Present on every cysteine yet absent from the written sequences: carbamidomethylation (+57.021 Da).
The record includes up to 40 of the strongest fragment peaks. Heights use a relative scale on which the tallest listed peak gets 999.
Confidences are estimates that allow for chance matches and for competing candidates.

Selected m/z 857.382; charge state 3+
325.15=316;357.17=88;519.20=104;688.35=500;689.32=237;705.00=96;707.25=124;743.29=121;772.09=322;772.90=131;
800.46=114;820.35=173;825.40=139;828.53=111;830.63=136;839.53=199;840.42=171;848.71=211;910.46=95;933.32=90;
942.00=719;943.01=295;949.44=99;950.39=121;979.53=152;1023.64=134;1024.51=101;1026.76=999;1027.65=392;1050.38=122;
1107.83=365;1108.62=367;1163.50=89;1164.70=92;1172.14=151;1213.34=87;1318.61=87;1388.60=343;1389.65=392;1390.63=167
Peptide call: DKLPAYPETFDQDTEDDEWQK [90%]
Modifications: none
Share of listed intensity explained: 29%
Bonds covered: 7 of 20
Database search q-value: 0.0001
Protein: Leucine-rich repeat-containing protein 17 (Lrrc17, Q9CXD9)
Protein positions: 405-425
Taxon: Mus musculus
Precursor neutral mass: 2569.124 Da
Order not shown by the fragments: D1-L3, P4-A5, P7-F10, D11-D13, D16-K21
Peak annotations:
- y6, 820.35
- y7, 949.44
- y8, 1050.38
- y11^2+, 705.00
- y15^2+, 942.00
- y16^2+, 1023.64
- y18^2+, 1107.83
- b3, 357.17
- b6, 688.35
- b6 iso1, 689.32

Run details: Sample species: Mus musculus. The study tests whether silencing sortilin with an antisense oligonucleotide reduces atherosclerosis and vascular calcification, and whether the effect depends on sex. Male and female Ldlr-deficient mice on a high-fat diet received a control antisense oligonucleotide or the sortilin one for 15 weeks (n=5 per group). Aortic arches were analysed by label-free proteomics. Conditions of this sample: material: aortic arch; genotype: Ldlr knockout; medium: high-fat diet; time: 15 weeks of treatment; treatment: control antisense oligonucleotide (ASO-CT). Proteins were digested with trypsin. The measurements used Orbitrap Fusion Lumos as the mass spectrometer and CID for fragmentation. MS2 resolution: low (0.5 m/z tolerance).